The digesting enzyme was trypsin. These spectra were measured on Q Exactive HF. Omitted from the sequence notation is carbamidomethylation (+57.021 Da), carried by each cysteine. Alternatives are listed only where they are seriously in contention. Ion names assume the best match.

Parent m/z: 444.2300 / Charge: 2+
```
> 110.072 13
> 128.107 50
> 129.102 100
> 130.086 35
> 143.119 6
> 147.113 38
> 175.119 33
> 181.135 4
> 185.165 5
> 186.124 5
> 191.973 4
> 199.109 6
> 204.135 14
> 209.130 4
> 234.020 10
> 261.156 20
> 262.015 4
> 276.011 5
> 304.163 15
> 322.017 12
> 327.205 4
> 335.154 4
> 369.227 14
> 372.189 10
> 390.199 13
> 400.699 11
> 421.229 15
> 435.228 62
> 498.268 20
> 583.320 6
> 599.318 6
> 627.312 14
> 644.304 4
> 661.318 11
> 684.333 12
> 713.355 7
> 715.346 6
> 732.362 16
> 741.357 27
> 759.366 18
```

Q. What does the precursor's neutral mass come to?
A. Applying (m/z − 1.00728) × 2 yields 886.445 Da.

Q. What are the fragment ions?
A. 128.107 -> a1; 129.102 -> y1-H2O; 130.086 -> y1-NH3; 147.113 -> y1; 186.124 -> y2-H2O; 204.135 -> y2; 209.130 -> b2-H2O; 261.156 -> y3; 372.189 -> y4-H2O; 390.199 -> y4; 435.228 -> p-H2O(2+); 498.268 -> b4; 599.318 -> a5; 627.312 -> b5; 644.304 -> y6-NH3; 661.318 -> y6; 684.333 -> b6; 713.355 -> a7; 715.346 -> y7-NH3; 732.362 -> y7; 741.357 -> b7

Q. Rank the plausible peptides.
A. [Acetyl]-IARDEGGK, probability 90%

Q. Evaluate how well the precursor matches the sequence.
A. Since the calculated m/z is 444.2327, the error works out to -6.1 ppm.

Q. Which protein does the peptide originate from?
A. ADP/ATP translocase 2 (SLC25A5, P05141), residues 261 to 268.